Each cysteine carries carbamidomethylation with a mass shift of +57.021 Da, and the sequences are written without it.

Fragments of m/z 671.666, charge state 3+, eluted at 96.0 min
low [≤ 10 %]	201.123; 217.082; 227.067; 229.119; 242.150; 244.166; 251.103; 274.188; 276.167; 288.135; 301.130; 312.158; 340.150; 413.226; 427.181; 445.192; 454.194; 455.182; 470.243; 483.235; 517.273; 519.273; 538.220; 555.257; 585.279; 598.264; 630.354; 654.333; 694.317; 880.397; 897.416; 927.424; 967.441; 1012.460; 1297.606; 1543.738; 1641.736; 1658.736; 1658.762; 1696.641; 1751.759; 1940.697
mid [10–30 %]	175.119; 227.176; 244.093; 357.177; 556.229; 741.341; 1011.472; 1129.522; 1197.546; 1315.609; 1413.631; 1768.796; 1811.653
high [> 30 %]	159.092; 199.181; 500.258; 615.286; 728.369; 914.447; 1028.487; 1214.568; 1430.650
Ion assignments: 175.119 y1 +R, 276.167 y2 +T, 413.226 y3 +H, 500.258 y4 +S, 615.286 y5 +D, 728.369 y6 +L, 914.447 y7 +W, 1028.487 y8 +N, 1214.568 y9 +W, 1315.609 y10 +T, 1430.650 y11 +D, 1543.738 y12 +L, 1658.762 y13 +D, 227.176 b2 +IL, 483.235 y4-NH3, 598.264 y5-NH3, 897.416 y7-NH3, 1011.472 y8-NH3, 1197.546 y9-NH3, 1297.606 y10-H2O, 1413.631 y11-NH3, 1641.736 y13-NH3, 1768.796 y14-H2O, 199.181 a2, 201.123 internal DL-CO, 217.082 internal DT, 229.119 internal DL, 242.150 internal LQ, 244.093 internal QD, 288.135 internal TW, 301.130 internal WN, 357.177 internal LQD, 445.192 internal DLDT, 159.092 W immonium
First choice: ILQDLDTWNWLDSHTR 0.99
Mods: none
Elemental formula: C90H133N25O28
Order not fixed by the main ion series: none

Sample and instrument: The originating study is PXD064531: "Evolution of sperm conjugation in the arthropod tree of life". Experimental condition: organism: Cuerna striata; material: spermatostyles (pooled from several males); extract: SDS-PAGE gel slice, in-gel tryptic digest; fraction: gel slice 2. Enzymatic digestion was performed using trypsin. The peptides were measured on Orbitrap Fusion Lumos.